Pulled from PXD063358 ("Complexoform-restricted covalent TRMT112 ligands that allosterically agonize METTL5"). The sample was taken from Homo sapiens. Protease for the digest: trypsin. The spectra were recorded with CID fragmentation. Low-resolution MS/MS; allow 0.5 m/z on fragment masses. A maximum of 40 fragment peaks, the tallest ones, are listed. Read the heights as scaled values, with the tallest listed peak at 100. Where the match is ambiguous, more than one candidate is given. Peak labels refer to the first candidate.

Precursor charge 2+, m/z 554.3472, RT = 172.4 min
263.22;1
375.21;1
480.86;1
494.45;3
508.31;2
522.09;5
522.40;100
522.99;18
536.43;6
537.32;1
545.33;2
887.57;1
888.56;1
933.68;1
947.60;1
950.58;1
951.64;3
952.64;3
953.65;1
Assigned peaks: 545.33 is p-H2O²⁺
Candidate sequences:
1. [TMTpro]-AILM[Oxidation]ALR, probability 60%